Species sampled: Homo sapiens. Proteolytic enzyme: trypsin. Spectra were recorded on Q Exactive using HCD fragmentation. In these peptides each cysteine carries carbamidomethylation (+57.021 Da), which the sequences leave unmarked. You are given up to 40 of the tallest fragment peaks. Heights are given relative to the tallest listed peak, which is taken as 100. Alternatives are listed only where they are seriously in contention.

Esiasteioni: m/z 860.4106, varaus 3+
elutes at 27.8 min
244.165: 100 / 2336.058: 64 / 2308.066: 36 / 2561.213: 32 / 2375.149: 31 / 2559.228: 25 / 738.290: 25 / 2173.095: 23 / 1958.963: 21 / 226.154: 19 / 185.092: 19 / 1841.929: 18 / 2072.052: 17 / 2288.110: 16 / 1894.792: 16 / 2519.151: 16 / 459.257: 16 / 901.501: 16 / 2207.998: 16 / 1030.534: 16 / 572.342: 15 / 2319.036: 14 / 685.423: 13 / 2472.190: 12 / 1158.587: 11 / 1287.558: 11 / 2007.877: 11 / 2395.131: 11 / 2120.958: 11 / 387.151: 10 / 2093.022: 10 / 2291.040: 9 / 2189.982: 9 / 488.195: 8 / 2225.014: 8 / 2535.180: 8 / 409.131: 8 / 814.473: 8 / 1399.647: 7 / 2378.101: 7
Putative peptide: unidentified
Observed mass: 2578.210 Da